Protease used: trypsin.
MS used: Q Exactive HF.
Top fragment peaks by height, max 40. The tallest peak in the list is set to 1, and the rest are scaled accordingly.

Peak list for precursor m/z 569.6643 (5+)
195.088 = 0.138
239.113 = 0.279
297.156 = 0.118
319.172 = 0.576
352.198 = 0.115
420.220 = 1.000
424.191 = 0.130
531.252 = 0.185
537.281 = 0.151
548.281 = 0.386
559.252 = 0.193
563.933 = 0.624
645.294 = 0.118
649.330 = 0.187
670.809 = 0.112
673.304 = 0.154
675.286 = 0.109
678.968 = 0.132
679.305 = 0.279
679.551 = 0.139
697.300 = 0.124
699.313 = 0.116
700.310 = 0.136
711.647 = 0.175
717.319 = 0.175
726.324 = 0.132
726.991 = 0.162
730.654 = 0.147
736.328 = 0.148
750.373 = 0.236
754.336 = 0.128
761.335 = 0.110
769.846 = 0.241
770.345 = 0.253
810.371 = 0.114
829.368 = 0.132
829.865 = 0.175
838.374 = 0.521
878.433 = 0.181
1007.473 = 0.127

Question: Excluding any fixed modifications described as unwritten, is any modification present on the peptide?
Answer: Affirmative: citrullination on R11.

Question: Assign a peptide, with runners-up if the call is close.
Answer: ITHGQTGDTTR[Deamidated]HSYSGHEQTTQTGSR
Est. probability: 85%

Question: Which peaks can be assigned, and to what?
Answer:
y4: 420.220
y3: 319.172
y15^2+: 838.374
y5: 548.281
internal TH: 239.113
b14-NH3^2+: 770.345
y14^2+: 769.846
y7: 750.373
y15^3+: 559.252
y6: 649.330
y5-NH3: 531.252
y8: 878.433
y19^3+: 717.319
y15-NH3^2+: 829.865
b5: 537.281
y20^3+: 736.328
internal HG: 195.088
y13^2+: 726.324
y15-H2O^2+: 829.368
internal THGQ: 424.191
y9: 1007.473
y17^3+: 645.294
b3: 352.198
b8: 810.371
y14-NH3^2+: 761.335

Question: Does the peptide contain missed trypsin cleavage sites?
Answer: There are none.

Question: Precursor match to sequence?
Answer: Against the calculated m/z of 569.6637, the error is +1.1 ppm.